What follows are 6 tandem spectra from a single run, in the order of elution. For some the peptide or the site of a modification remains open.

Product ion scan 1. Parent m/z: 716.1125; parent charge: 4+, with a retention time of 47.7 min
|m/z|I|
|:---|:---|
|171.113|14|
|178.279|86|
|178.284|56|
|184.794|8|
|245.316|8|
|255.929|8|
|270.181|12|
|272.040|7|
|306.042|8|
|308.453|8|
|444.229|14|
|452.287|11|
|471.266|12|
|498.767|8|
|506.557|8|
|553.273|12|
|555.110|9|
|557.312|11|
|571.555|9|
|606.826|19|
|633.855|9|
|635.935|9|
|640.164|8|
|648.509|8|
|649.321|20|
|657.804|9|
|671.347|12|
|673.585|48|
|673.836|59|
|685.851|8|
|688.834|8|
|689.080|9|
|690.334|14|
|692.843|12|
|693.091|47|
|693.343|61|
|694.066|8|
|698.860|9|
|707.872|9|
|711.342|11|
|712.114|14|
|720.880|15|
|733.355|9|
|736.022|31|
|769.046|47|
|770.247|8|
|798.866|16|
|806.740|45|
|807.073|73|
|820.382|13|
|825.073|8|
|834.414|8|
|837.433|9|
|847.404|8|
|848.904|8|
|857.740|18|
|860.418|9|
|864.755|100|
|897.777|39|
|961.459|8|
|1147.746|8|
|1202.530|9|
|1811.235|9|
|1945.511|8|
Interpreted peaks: 171.113 b2; 270.181 b3; 444.229 b4; 471.266 b8(2+); 553.273 y4; 557.312 b5; 657.804 y11-H2O(2+); 673.585 y23(4+); 673.836 y23(4+) M+1; 690.334 y5; 736.022 y19(3+); 769.046 y20(3+); 798.866 y13(2+); 806.740 y21(3+); 807.073 y21(3+) M+1; 864.755 y22(3+); 897.777 y23(3+)
Sequences that fit:
* GIVC[+71.0371]IVERPGAVYTGDEIEVHSYQR [90%]
Neutral mass: 2860.421 Da

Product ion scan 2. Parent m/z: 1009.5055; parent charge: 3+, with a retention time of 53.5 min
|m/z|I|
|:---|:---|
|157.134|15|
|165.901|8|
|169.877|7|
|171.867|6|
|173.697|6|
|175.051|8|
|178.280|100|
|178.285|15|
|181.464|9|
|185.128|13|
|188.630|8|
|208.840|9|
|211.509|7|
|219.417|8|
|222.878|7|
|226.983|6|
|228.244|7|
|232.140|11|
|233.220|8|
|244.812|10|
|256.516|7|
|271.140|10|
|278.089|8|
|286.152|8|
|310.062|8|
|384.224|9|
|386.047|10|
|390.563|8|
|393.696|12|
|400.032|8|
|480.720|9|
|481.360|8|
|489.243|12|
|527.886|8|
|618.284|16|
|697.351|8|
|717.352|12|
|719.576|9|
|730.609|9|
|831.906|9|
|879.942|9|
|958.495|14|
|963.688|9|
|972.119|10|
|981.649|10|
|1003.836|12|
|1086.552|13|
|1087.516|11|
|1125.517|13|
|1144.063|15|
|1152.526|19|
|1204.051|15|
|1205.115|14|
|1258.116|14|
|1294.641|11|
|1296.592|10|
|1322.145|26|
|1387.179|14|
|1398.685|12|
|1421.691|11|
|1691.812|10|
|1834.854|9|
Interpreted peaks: 157.134 a2; 185.128 b2; 232.140 y2; 384.224 b5; 489.243 y4; 618.284 y5; 717.352 y6; 958.495 y8; 1003.836 parent-NH3(3+); 1086.552 y9; 1087.516 y20(2+); 1144.063 y21(2+); 1205.115 b25(2+); 1258.116 y23(2+); 1322.145 y25(2+); 1421.691 y28(2+)
Sequences that fit:
* ALAGAGADIIGTSHTSSLSETQQLVEQEGR [90%]
Neutral mass: 3025.495 Da

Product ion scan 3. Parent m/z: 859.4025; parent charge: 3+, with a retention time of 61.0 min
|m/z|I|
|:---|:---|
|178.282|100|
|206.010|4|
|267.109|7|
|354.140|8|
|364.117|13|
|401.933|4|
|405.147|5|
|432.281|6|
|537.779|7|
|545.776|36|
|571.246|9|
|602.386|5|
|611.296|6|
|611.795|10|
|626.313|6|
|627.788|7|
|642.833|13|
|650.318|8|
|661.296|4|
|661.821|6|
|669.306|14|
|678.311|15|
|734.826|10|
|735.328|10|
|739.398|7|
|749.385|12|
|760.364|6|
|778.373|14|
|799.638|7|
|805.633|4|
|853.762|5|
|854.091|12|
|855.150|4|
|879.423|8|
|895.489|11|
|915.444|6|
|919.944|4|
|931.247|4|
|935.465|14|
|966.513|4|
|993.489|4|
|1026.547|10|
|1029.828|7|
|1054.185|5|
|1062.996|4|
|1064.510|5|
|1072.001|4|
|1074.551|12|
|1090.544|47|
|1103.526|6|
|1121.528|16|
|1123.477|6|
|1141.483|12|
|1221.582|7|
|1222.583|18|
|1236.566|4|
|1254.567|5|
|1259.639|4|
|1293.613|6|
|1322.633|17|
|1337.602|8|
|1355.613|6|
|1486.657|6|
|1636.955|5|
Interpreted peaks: 267.109 b2; 354.140 b3; 364.117 int TM[+15.9949]D; 432.281 y4; 545.776 y10(2+); 571.246 b10(2+); 602.386 y6; 611.296 y11(2+); 627.788 b11(2+); 661.296 b6-H2O; 661.821 y12(2+); 669.306 b12-H2O(2+); 678.311 b12(2+); 734.826 b13-H2O(2+); 735.328 b13-H2O(2+) M+1; 760.364 b7-H2O; 778.373 b7; 879.423 b8; 993.489 y9; 1026.547 y10-CH4SO; 1090.544 y10; 1103.526 y20-NH3(2+); 1123.477 b20(2+); 1141.483 b10; 1221.582 y11; 1236.566 b11-H2O; 1254.567 b11; 1322.633 y12; 1337.602 b12-H2O; 1355.613 b12; 1486.657 b13
Sequences that fit:
* EHSPDLVTM[+15.9949]DITMPEM[+15.9949]DGITALK [99%]
Neutral mass: 2575.186 Da

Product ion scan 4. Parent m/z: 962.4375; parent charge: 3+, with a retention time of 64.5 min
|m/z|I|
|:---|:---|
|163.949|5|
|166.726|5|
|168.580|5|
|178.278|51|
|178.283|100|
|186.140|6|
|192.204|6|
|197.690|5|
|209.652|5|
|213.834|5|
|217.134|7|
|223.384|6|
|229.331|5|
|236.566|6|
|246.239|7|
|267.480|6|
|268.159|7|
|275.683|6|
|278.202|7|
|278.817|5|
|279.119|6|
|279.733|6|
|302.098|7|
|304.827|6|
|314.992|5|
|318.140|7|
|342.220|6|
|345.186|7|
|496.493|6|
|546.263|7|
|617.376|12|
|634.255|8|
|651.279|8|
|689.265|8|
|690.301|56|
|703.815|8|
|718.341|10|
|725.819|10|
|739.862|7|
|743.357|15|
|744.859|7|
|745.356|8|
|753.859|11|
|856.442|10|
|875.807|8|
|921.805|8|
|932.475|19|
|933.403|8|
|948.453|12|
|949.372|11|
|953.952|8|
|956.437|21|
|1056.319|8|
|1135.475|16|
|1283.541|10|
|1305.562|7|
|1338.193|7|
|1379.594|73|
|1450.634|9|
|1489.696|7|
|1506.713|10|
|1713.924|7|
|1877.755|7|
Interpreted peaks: 302.098 int EDG; 634.255 b5-NH3; 651.279 b5; 690.301 y12(2+); 718.341 b12(2+); 725.819 y13(2+); 744.859 b13-H2O(2+); 745.356 b13-H2O(2+) M+1; 753.859 b13(2+); 949.372 y8; 956.437 parent-H2O(3+); 1135.475 y10; 1305.562 b11-NH3; 1379.594 y12; 1450.634 y13; 1489.696 b13-NH3; 1506.713 b13
Sequences that fit:
* QM[+15.9949]DFILKEDGELAPFSVQEEDEGDK [60%]
Neutral mass: 2884.291 Da

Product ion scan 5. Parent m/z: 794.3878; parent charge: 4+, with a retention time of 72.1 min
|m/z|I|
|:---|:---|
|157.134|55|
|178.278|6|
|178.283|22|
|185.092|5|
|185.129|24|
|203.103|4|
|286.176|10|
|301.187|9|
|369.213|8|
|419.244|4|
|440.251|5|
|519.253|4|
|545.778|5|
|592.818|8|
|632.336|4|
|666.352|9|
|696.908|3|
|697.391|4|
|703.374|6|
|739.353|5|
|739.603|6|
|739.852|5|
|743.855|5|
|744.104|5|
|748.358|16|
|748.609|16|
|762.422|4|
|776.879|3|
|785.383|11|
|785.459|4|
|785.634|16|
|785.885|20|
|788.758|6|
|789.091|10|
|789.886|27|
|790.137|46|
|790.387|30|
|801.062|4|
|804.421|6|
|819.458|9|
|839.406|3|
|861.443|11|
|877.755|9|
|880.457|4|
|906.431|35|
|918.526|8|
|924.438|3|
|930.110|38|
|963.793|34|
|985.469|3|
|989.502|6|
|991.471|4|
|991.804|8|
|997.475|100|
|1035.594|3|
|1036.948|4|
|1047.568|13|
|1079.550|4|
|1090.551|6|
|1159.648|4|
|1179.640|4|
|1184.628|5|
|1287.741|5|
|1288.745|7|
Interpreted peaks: 157.134 a2; 185.092 int TT-H2O; 185.129 b2; 203.103 int TT; 286.176 b3; 369.213 b4-H2O; 419.244 y3; 440.251 b5-H2O; 592.818 y9(2+); 666.352 y10(2+); 748.358 y25(4+); 748.609 y25(4+) M+1; 789.886 parent-H2O(4+); 790.137 parent-NH3(4+); 790.387 parent-NH3(4+) M+1; 801.062 y19(3+); 819.458 y6; 839.406 y20(3+); 906.431 y22(3+); 918.526 y7; 930.110 y23(3+); 963.793 y24(3+); 997.475 y25(3+); 1047.568 y8; 1079.550 y17(2+); 1184.628 y9
Sequences that fit:
* AITTASNDQDRQDAIQDFHEVC[+71.0371]LILMR [90%]
Neutral mass: 3173.522 Da

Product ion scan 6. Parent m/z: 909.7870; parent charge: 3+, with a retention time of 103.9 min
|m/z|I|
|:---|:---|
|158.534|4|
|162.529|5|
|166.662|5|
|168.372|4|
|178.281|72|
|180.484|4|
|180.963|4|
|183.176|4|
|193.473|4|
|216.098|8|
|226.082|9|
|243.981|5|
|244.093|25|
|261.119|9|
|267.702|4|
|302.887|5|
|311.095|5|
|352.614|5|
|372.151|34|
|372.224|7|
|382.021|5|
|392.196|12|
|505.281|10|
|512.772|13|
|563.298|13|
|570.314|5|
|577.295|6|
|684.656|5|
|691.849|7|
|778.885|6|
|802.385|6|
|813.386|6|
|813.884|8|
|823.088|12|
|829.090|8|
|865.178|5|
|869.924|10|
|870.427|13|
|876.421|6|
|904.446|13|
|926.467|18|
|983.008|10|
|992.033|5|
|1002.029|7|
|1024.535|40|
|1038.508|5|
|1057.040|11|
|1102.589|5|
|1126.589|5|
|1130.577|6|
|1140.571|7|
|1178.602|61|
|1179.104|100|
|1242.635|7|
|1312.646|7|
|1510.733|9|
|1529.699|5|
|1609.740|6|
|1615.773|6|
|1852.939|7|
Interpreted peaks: 216.098 a2; 226.082 b2-H2O; 244.093 b2; 372.151 b3; 392.196 int PFF; 505.281 int PFFL; 512.772 y9(2+); 563.298 y5; 813.386 y14(2+); 813.884 y14(2+) M+1; 869.924 y15(2+); 870.427 y15(2+) M+1; 876.421 b7; 926.467 y16(2+); 983.008 y17(2+); 1024.535 y9; 1102.589 b9; 1178.602 y20(2+); 1179.104 y20(2+) M+1; 1242.635 y21(2+); 1510.733 y13
Sequences that fit:
* NEQPFFLILDELEDPHNLGSIMR [90%]
Neutral mass: 2726.339 Da

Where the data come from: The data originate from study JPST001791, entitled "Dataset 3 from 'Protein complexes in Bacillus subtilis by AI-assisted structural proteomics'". Derived from Bacillus subtilis subsp. subtilis str. 168. Sample details: strain: 168; material: cells, soluble proteome; treatment: in-cell crosslinking with DSSO; extract: crosslinked peptides enriched by cation exchange and size exclusion chromatography. Proteins were proteolysed with trypsin. Note that the instrument was Orbitrap Fusion Lumos.